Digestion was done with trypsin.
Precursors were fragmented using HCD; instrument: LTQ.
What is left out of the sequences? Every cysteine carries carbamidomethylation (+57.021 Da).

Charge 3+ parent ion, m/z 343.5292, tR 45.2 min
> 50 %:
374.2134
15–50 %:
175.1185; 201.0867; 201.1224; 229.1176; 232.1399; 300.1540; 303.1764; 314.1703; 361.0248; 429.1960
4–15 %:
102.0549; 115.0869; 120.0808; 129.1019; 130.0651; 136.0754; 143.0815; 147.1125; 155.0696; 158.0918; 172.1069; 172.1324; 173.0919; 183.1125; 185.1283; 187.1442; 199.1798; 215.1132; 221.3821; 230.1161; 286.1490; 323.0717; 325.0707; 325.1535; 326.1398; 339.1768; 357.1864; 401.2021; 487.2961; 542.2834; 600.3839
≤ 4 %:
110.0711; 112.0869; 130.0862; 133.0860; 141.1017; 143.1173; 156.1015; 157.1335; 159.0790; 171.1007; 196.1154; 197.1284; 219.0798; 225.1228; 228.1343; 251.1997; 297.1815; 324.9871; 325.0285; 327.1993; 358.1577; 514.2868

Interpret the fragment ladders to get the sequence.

Precursor (3+) at m/z 343.5292: neutral mass 1027.566 Da.

The y ions, taken from the C-terminus, build up from water plus a proton (19.018):
y1 175.1185: +156.1007 = R
y2 232.1399: +57.0214 = G
y3 303.1764: +71.0365 = A
y4 374.2134: +71.0370 = A
y5 487.2961: +113.0827 = L/I
y6 600.3839: +113.0878 = L/I
From the final y ion to the whole peptide (MH+): 428.19 = a gap, not read here

b-ion ladder, read starting at the N-terminus, from a single proton (1.007):
b2 229.1176: +228.1103 = perhaps D + L/I, or E + V, or M + P (order unknown)
b3 300.1540: +71.0364 = A
b4 429.1960: +129.0420 = E
b5 542.2834: +113.0874 = L/I

These singly charged ions give only part of the sequence: (228.1103 Da)AELLAAGR. Mass does not tell L from I, so L stands for either.

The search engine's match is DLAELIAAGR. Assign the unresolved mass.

The gap of 228.1103 is DL, calculated 228.111.
Calculated mass 1027.566 Da; observed 1027.566 Da.

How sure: 0.99
Fragment annotation: 102.0549 (Imm-E); 112.0869 (Imm-R-NH3); 115.0869 (int. AA-CO); 143.0815 (int. AA); 157.1335 (int. LA-CO); 158.0918 (y1-NH3); 173.0919 (int. AE-CO); 175.1185 (y1); 185.1283 (int. LA); 201.0867 (int. AE); 201.1224 (a2); 215.1132 (y2-NH3); 229.1176 (b2); 232.1399 (y2); 286.1490 (y3-NH3); 300.1540 (b3); 303.1764 (y3); 314.1703 (int. LAE); 357.1864 (y4-NH3); 374.2134 (y4); 401.2021 (a4); 429.1960 (b4); 487.2961 (y5); 514.2868 (a5); 542.2834 (b5); 600.3839 (y6)